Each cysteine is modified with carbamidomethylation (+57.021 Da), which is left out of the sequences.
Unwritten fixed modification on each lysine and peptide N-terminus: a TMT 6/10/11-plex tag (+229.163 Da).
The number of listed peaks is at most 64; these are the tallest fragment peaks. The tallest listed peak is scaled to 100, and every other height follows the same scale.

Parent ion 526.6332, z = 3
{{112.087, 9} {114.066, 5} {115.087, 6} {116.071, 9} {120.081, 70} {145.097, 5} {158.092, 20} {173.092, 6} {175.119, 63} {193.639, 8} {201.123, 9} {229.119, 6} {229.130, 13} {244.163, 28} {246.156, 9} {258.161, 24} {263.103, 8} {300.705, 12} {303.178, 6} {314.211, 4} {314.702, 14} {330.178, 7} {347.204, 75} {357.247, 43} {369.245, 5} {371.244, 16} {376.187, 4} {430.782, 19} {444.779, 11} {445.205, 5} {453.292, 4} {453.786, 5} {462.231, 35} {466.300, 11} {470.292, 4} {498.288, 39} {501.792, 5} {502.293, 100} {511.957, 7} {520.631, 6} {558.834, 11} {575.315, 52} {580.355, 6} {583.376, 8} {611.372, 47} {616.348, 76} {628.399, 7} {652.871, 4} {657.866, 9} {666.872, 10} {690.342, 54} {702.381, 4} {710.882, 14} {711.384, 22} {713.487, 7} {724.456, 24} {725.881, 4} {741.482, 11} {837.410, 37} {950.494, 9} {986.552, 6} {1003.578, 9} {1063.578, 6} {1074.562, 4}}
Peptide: RELLFDLDTAR, almost certain, 99%
Modified residues: only the fixed ones
Elemental formula: C67[13C]4H117N18[15N]O21
Mass error: +0.1 ppm
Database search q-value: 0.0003
Stretches of unproven order: none
Interpreted peaks:
112.087  R-NH3 immonium
120.081  F immonium
145.097  internal-TA-CO
158.092  y(1)-NH3
173.092  internal-TA
175.119  y(1)
193.639  b(1)²⁺
201.123  internal-DL-CO
229.119  internal-DL
229.130  y(2)-NH3
246.156  y(2)
258.161  b(2)²⁺
263.103  internal-FD
314.702  b(3)²⁺
330.178  y(3)-NH3
347.204  y(3)
371.244  b(4)²⁺
376.187  internal-LFD
444.779  b(5)²⁺
445.205  y(4)-NH3
462.231  y(4)
498.288  b(2)-NH3
502.293  b(6)²⁺
520.631  parent-H2O³⁺
558.834  b(7)²⁺
575.315  y(5)
611.372  b(3)-NH3
616.348  b(8)²⁺
628.399  b(3)
657.866  b(9)-H2O²⁺
666.872  b(9)²⁺
690.342  y(6)
713.487  a(4)
724.456  b(4)-NH3
741.482  b(4)
837.410  y(7)
950.494  y(8)
986.552  b(6)-NH3
1003.578  b(6)
1063.578  y(9)

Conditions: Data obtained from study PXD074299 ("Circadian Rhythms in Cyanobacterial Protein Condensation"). Sample from Synechococcus elongatus PCC 7942 = FACHB-805. Conditions of this sample: strain: PCC 7942; time: dawn; extract: insoluble pellet fraction. The enzyme used for digestion was trypsin. Fragmentation: HCD; instrument: Orbitrap Fusion Lumos.